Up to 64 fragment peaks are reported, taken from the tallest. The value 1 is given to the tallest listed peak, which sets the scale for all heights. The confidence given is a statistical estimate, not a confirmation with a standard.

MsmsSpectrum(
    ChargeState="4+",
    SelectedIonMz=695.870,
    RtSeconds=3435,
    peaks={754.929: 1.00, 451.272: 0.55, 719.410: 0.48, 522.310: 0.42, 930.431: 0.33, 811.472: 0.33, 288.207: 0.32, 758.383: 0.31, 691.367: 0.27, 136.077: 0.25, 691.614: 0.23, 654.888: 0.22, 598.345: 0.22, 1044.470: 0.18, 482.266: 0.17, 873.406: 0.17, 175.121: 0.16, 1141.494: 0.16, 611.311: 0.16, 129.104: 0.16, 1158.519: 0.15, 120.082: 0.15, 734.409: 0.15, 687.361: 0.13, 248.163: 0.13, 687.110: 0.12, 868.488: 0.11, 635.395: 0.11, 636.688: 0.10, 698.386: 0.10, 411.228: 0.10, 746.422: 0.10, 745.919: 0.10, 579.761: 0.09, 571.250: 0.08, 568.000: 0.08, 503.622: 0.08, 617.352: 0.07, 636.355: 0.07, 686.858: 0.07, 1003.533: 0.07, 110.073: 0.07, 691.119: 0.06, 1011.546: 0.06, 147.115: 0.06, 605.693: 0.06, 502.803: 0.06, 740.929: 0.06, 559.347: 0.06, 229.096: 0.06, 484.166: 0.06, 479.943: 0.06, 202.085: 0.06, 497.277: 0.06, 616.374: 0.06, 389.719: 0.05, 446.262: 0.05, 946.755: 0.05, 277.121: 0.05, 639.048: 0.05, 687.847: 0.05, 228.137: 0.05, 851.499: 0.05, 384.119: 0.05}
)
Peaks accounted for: y8 930.431; y6 758.383; p-H2O^4 691.367; imm Y 136.077; p-NH3^4 691.614; y9 1044.470; y4 482.266; y7 873.406; y10-NH3 1141.494; y5 611.311; y1-H2O 129.104; y10 1158.519; imm F 120.082; y2 248.163; y3 411.228; y10^2 579.761; y10-NH3^2 571.250; b18-NH3^2 1003.533; y1 147.115
Proposed sequence: QEIIKITEQLIEAINNGDFEAYTK, probability 0.90
Calculated monoisotopic mass: 2779.4280 Da; Intensity explained: 34%; Bonds covered: 10 of 23; From protein: Calcium/calmodulin-dependent protein kinase type II subunit gamma (CAMK2G, Q13555); Residues: 428-451; Protein's organism: Homo sapiens; Precursor neutral mass: 2779.451 Da; Stretches of unproven order: Q1-I14

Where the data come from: Sampled organism(s): Homo sapiens. For digestion, trypsin was used. Fragmentation by HCD.